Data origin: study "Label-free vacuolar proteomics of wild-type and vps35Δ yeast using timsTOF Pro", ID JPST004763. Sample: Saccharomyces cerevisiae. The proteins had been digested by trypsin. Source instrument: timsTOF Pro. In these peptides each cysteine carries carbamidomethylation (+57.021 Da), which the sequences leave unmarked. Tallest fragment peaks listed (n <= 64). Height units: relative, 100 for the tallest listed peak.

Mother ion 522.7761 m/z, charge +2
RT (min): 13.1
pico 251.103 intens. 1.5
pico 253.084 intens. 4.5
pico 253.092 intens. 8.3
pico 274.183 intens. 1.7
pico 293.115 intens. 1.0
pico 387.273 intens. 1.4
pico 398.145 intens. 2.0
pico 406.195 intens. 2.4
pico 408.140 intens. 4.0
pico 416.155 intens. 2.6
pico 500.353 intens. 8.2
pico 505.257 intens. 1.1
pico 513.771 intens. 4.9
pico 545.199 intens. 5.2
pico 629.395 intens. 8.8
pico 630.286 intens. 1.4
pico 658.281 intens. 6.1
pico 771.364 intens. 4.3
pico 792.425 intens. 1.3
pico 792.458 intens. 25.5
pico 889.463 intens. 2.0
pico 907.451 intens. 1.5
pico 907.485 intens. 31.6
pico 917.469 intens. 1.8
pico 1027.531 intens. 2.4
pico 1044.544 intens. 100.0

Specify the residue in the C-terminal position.
Residue: arginine (R).

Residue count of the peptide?
The peptide is 8 residues long.

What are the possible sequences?
HDYELIVR, probability 99%

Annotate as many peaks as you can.
387.273 -> y_3, 500.353 -> y_4, 629.395 -> y_5, 792.458 -> y_6, 907.485 -> y_7, 253.092 -> b_2, 416.155 -> b_3, 545.199 -> b_4, 658.281 -> b_5, 771.364 -> b_6, 398.145 -> b_3-H2O, 630.286 -> a_5, 513.771 -> precursor-H2O++, 1044.544 -> precursor, 406.195 -> internal-YEL, 408.140 -> internal-DYE